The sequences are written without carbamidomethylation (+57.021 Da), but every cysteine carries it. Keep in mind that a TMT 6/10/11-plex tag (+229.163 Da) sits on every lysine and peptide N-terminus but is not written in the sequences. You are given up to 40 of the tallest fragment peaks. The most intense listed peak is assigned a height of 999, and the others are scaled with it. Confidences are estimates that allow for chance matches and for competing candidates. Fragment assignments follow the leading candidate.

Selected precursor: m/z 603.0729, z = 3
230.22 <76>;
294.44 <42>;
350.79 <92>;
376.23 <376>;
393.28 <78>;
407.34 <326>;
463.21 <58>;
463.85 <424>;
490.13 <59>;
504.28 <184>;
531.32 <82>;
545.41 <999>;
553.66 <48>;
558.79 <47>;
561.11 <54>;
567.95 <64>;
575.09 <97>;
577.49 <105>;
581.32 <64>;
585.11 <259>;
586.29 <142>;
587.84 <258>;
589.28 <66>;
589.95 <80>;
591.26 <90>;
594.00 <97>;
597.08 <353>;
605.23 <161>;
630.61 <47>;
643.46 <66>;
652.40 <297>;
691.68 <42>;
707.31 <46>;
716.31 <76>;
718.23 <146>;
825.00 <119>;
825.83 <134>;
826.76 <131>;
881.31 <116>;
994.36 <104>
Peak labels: 350.79 -> b2^2 or y4-H2O^2; 376.23 -> y1; 407.34 -> b3^2; 463.85 -> b4^2; 504.28 -> y2; 545.41 -> b5^2; 597.08 -> precursor-H2O^3; 605.23 -> y3; 643.46 -> b7-H2O^2; 652.40 -> b7^2; 707.31 -> b8-H2O^2; 716.31 -> b8^2; 718.23 -> y4; 881.31 -> y5; 994.36 -> y6
Match: KLILYLTQK
Assignment confidence: high, 99%
Alternatives: n/a
Mods: only the fixed ones
Precursor mass error: +1.0 ppm
Organism: Mus musculus
Neutral mass: 1806.197 Da

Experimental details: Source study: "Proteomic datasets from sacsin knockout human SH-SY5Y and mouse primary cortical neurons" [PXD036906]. Organism(s): Mus musculus. Proteolysis: trypsin. Ion dissociation was performed by CID. Low-resolution MS/MS; allow 0.5 m/z on fragment masses.